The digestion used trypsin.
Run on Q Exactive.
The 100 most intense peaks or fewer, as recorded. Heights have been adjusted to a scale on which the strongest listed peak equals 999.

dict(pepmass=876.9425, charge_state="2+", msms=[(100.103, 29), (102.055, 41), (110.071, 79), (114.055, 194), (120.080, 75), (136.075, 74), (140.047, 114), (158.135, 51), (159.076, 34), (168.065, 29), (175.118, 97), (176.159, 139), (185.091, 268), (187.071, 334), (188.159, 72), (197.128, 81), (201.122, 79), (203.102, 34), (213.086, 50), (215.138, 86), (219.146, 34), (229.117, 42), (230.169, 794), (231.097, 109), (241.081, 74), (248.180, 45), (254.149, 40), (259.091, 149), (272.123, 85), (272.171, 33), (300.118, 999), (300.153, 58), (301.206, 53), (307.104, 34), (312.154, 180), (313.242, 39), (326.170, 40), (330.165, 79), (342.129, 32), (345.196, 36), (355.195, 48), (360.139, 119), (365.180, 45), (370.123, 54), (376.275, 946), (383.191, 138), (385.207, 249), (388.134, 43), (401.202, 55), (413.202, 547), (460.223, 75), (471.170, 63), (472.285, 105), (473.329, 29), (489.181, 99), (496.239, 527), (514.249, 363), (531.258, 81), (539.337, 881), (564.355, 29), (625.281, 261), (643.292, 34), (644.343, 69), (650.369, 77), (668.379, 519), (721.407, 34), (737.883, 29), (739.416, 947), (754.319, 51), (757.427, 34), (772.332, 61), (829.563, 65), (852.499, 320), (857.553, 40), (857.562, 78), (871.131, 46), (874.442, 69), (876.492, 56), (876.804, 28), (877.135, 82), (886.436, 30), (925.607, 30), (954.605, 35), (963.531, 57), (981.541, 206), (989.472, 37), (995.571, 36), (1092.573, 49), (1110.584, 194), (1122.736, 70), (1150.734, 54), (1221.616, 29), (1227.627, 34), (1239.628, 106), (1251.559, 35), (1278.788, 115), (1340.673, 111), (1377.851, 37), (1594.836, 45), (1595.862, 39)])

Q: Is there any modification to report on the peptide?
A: Yes - acetylation on the N-terminus and a TMT 6/10/11-plex tag on K13.

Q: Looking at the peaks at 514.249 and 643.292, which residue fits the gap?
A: Here the gap is 129.043, a match for glutamate (E) with its residue mass of 129.043.

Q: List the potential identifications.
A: [+42.0106]-AADLTEEEIAEYK[+229.1629]
Conf.: 99%
Runners-up: n/a

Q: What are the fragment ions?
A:
102.055 immonium E
114.055 b1
136.075 immonium Y
159.076 int(AD-28)
185.091 b2
187.071 int(AD)
197.128 int(LT-18)
201.122 int(DL-28)
203.102 int(TE-28)
213.086 int(TE-18)
215.138 int(LT)
229.117 int(DL)
230.169 whole tag
231.097 int(TE)
241.081 int(EE-18)
259.091 int(EE)
272.123 a3
300.118 b3
300.153 int(ADL)
312.154 int(DLT-18)
330.165 int(DLT)
342.129 int(TEE-18)
360.139 int(TEE)
370.123 int(EEE-18)
376.275 y1
385.207 a4
388.134 int(EEE)
401.202 int(ADLT)
413.202 b4
489.181 int(TEEE)
496.239 b5-18
514.249 b5
539.337 y2
625.281 b6-18
643.292 b6
650.369 y3-18
668.379 y3
721.407 y4-18
739.416 y4
754.319 b7-18
772.332 b7
852.499 y5
963.531 y6-18
981.541 y6
1092.573 y7-18
1110.584 y7
1221.616 y8-18
1239.628 y8
1340.673 y9